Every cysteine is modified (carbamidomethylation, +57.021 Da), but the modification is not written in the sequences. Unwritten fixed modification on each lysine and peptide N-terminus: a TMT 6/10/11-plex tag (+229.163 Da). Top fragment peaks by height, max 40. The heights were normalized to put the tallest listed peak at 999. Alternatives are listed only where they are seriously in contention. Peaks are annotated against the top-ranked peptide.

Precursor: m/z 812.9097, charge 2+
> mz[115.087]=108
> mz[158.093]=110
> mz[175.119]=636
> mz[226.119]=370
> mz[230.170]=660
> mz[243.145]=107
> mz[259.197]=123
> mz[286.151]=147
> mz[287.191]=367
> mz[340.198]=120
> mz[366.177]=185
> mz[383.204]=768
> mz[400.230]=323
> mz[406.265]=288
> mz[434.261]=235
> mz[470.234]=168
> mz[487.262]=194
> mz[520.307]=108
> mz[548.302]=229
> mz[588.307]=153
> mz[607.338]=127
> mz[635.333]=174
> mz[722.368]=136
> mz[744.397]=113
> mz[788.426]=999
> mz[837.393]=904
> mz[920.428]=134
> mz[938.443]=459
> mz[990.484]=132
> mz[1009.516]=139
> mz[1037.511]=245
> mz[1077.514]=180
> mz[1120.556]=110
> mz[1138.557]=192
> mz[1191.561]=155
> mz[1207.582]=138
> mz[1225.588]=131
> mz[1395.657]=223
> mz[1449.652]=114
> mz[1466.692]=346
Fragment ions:
788.426 → y7
837.393 → b6
383.204 → y3-NH3
230.170 → whole tag
175.119 → y1
938.443 → b7
226.119 → int PQ
287.191 → b1
400.230 → y3
406.265 → a2
1037.511 → b8
434.261 → b2
548.302 → b3
487.262 → y4
1138.557 → b9
1077.514 → y10
635.333 → b4
470.234 → y4-NH3
1191.561 → y11
588.307 → y5
286.151 → y2-NH3
1009.516 → a8
1207.582 → b10-H2O
722.368 → b5
920.428 → b7-H2O
990.484 → y9
1225.588 → b10
607.338 → a4
259.197 → a1
158.093 → y1-NH3
1120.556 → b9-H2O
520.307 → a3
Potential peptides: {"GFNSSDTVTSPQR": "99%"}
Mods: only the fixed ones | Molecular formula: C65[13C]4H110N19[15N]O25 | Calculated monoisotopic mass: 1623.8056 Da | Error: -0.4 ppm | Share of listed intensity explained: 88% | Bond coverage: 11 of 12 | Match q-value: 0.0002 | Protein's organism: Homo sapiens | Specificity: one end was not made by the enzyme

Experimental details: Sample species: Homo sapiens. Sample details: material: lysate mix of HEK293, K-562, HepG2 cells and placenta; method: kinobeads pull-down, TMT labelled. Digestion protease: trypsin.